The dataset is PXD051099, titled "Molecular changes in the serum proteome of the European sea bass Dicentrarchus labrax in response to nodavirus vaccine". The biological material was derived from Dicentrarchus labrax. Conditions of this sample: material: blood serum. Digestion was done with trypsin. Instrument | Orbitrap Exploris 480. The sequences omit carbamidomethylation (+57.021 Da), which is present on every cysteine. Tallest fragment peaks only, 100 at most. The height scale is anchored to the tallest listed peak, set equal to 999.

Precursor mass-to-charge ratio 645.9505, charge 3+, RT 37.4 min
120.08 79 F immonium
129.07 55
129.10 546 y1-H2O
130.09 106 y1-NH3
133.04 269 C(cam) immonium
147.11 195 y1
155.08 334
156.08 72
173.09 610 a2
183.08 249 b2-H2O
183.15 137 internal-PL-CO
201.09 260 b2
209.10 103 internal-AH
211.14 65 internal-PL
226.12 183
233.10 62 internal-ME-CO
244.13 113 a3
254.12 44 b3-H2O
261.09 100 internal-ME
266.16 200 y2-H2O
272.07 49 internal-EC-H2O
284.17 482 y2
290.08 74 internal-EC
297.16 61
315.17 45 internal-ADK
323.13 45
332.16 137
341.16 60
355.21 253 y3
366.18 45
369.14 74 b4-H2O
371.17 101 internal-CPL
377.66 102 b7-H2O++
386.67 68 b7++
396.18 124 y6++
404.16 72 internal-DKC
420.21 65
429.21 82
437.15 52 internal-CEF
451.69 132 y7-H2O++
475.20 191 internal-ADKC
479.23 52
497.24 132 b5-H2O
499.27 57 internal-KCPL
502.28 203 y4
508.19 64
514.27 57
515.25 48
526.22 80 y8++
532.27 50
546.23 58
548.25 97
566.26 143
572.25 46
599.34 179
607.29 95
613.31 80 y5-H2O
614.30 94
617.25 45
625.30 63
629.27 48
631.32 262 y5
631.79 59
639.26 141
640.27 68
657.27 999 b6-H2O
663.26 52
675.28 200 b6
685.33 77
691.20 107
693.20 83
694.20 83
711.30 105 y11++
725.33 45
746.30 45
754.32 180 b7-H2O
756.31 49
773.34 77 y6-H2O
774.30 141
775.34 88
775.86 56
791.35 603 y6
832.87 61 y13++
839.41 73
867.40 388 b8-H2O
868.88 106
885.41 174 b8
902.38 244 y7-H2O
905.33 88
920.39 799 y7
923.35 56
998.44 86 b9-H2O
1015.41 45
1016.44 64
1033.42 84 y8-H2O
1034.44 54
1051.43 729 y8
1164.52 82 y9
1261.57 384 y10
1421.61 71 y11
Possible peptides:
#1 EAADKCPLMECEFAHK, very strong
Chemical formula: C81H126N22O27S3 | Error: -1.5 ppm | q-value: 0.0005 | Precursor neutral mass: 1934.830 Da | Residues whose order the peaks leave open: E1-A2, D4-K5